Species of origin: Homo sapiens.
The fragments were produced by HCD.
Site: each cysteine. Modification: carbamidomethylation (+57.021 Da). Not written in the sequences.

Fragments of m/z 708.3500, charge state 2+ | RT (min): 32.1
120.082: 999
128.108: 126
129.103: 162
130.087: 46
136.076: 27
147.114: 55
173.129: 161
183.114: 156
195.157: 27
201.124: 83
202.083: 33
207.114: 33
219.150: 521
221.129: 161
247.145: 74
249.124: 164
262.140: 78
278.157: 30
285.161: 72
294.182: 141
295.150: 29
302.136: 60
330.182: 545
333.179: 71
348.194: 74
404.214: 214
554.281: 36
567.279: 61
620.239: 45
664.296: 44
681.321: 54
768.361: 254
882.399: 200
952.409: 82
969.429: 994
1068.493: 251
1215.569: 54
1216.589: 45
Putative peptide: VTFVSNSNYAADK
Est. probability: 90%
Other possibilities: none found
Modifications: none | Molecular formula: C62H94N16O22 | Error: +8.9 ppm | Species: Homo sapiens | Order not fixed by the main ion series: V1-T2
Annotated peaks:
- y1, 147.11
- y2, 262.14
- y3, 333.18
- y4, 404.21
- y5, 567.28
- y6, 681.32
- y7, 768.36
- y8, 882.40
- y9, 969.43
- y10, 1068.49
- y11, 1215.57
- b2, 201.12
- b3, 348.19
- y1-H2O, 129.10
- y1-NH3, 130.09
- y6-NH3, 664.30
- y9-NH3, 952.41
- b2-H2O, 183.11
- b3-H2O, 330.18
- a2, 173.13
- int. SN, 202.08
- int. FV-CO, 219.15
- int. TF-CO, 221.13
- int. FV, 247.15
- int. TF, 249.12
- immonium F, 120.08
- immonium Y, 136.08